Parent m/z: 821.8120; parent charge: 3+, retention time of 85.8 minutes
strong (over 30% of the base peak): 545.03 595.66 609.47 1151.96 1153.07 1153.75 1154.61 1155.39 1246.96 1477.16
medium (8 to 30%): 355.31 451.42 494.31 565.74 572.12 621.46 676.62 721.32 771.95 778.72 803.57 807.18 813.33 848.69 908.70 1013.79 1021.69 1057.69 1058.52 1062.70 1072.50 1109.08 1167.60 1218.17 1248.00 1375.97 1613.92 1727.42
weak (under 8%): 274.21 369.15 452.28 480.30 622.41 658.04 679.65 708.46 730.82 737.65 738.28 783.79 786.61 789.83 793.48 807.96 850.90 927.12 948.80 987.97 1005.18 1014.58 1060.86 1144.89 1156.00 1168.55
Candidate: (+304.21)-K(+304.21)IHTEPQLSAALEYVR
Estimated probability: 99%
Modifications: a TMTpro tag on the N-terminus and a TMTpro tag on K1
Elemental formula: C99[13C]14H185N25[15N]4O31
Precursor error: -0.0 ppm
Intensity explained: 39%
Protein: Glutamine--tRNA ligase (QARS1, P47897)
Protein positions: 80-95
Taxon: Homo sapiens
Neutral mass: 2462.414 Da
Residues the ladder does not order: S9-A11, L12-E13, V15-R16
Fragment ions: y2 at 274.21 | b4^2+ at 545.03 | b5^2+ at 609.47 | b6^2+ at 658.04 | b13^3+ at 676.62 | y5 at 679.65 | b1 at 737.65 | b8^2+ at 778.72 | y7-18 at 803.57 | b9-18^2+ at 813.33 | b10-18^2+ at 848.69 | b2 at 850.90 | y8 at 908.70 | b3 at 987.97 | y9 at 1021.69 | a4 at 1060.86 | b5 at 1218.17 | y11 at 1246.96 | y11 iso1 at 1248.00 | y12 at 1375.97 | y13 at 1477.16 | y14 at 1613.92

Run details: The specimen is from Homo sapiens. Sample conditions: strain: HEK293T; material: cell lysate, soluble fraction after heating; treatment: thermal gradient 42-62 °C (PISA). Protease: trypsin. Recorded with CID fragmentation (instrument: Orbitrap Eclipse). Expect fragment mass errors of up to 0.5 m/z.